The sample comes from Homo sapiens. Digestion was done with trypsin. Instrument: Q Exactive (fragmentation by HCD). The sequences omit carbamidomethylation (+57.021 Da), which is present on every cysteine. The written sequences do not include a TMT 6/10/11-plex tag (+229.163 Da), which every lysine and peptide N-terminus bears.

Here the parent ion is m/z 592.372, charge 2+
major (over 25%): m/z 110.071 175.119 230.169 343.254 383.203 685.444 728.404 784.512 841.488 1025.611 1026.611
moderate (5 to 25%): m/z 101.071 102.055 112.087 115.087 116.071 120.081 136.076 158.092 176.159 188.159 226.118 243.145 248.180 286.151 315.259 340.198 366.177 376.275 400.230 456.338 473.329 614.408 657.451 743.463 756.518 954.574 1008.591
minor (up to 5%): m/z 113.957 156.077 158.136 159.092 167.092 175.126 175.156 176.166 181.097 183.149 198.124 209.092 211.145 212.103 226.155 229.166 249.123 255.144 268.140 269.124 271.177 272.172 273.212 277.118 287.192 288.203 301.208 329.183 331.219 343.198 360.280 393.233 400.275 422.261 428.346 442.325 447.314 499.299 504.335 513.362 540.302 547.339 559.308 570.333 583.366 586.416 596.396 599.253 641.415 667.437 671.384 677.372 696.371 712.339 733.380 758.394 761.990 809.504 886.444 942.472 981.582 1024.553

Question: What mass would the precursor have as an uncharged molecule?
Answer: 1182.729 Da, where the mass equals 2 times (m/z − 1.00728).

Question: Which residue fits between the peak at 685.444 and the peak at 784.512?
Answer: Peak-to-peak difference 99.068; matches valine (V), residue mass 99.068.

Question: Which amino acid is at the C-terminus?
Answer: Arginine [R].

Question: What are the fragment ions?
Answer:
101.071,immonium Q
112.087,immonium R-NH3
158.092,y1-NH3
175.119,y1
230.169,intact tag
286.151,y2-NH3
315.259,a1
329.183,GTAV internal
343.198,IGTA internal
343.254,b1
383.203,y3-NH3
400.230,y3
428.346,a2
456.338,b2
499.299,y4
513.362,b3
570.333,y5
583.366,precursor-H2O++
586.416,a4
596.396,b4-H2O
614.408,b4
657.451,a5
667.437,b5-H2O
671.384,y6
685.444,b5
728.404,y7
756.518,a6
784.512,b6
841.488,y8

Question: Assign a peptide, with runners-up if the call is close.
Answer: LIGTAVPQR 99%

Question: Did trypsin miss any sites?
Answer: Zero missed sites.

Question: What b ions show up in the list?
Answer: b1, b2, b3, b4, b5 and b6.

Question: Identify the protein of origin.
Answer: Microtubule-associated protein RP/EB family member 3 (MAPRE3, Q9UPY8), residues 152 to 160.

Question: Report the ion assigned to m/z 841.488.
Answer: m/z 841.488 = y8; the last 8 residues (IGTAVPQR), charge 1+.